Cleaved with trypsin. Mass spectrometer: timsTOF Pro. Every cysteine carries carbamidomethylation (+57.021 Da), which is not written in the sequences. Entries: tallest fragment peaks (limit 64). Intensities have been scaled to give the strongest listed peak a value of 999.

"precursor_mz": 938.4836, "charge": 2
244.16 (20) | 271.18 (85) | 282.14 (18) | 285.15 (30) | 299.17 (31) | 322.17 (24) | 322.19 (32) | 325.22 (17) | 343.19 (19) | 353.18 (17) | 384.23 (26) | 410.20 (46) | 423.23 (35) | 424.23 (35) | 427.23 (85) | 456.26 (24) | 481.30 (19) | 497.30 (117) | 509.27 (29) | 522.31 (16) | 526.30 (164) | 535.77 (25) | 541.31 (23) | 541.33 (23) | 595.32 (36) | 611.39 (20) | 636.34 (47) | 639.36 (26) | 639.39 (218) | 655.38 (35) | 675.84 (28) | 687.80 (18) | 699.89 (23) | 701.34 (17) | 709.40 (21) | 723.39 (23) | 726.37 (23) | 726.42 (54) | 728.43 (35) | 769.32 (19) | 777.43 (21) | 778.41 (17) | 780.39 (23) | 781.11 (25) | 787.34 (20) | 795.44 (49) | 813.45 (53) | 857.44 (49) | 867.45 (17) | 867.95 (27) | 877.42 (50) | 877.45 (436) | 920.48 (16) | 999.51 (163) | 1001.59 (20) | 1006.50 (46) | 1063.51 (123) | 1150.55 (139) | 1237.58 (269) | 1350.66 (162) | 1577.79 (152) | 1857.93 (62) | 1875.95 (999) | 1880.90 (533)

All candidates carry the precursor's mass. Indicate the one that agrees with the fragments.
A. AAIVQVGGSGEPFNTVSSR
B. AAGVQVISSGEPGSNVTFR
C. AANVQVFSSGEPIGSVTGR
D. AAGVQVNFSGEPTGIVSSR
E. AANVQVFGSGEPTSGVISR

B, which is AAGVQVISSGEPGSNVTFR. Tally of matched b and y ions: 3 for A, 22 for B, 1 for C, 7 for D and 1 for E.

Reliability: very strong
Annotation:
* 271.18 = a4
* 299.17 = b4
* 322.19 = y2
* 384.23 = int(GVQV)
* 410.20 = b5-17
* 423.23 = y3
* 427.23 = b5
* 509.27 = b6-17
* 522.31 = y4
* 526.30 = b6
* 611.39 = a7
* 636.34 = y5
* 639.39 = b7
* 675.84 = y13(2+)
* 709.40 = b8-17
* 723.39 = y6
* 726.42 = b8
* 780.39 = y7
* 795.44 = b9-18
* 813.45 = b9
* 867.45 = y17(2+)
* 867.95 = y17(2+) iso1
* 877.45 = y8
* 999.51 = b11
* 1006.50 = y9
* 1063.51 = y10
* 1150.55 = y11
* 1237.58 = y12
* 1350.66 = y13
* 1577.79 = y15
* 1875.95 = precursor